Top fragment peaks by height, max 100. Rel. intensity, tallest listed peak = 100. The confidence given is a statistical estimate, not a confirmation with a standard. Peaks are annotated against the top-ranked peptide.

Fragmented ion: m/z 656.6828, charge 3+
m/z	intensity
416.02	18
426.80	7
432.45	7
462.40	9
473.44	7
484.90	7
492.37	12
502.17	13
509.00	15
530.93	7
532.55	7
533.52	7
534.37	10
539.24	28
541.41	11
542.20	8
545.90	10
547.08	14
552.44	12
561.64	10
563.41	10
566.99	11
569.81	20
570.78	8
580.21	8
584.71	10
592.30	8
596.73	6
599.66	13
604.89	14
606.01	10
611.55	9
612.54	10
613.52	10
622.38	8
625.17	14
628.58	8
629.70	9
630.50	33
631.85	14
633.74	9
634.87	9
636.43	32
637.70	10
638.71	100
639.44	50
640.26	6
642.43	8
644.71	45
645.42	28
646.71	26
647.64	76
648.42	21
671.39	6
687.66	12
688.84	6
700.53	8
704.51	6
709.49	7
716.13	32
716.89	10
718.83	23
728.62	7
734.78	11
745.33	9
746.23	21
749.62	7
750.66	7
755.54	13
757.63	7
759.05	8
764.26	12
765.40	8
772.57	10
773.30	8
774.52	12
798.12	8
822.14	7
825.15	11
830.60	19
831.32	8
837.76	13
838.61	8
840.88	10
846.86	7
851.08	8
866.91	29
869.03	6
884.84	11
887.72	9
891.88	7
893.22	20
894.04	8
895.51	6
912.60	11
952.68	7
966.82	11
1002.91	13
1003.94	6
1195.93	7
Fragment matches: 462.40 = y4, 533.52 = y5, 830.60 = y8, 541.41 = b10^2, 569.81 = b11^2
Interpretation: DSGHTLLLEDGPSLATTIK
Assignment confidence: 0.95
Also possible: none
Mods: none; Chemical formula: C85H142N22O31; Precursor mass error: +2.8 ppm; Share of listed intensity explained: 5%; Bonds covered: 4 of 18; Residues whose order the peaks leave open: D1-D10, P12-L14, T16-K19

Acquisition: The sample under study is from Selaginella moellendorffii. The sample: run type: fraction series; material: green tissue; extract: native protein extract, size exclusion chromatography; fraction: SEC fraction 03. Digested with trypsin. Instrument for these spectra: Orbitrap Fusion Lumos. Expect fragment mass errors of up to 0.5 m/z.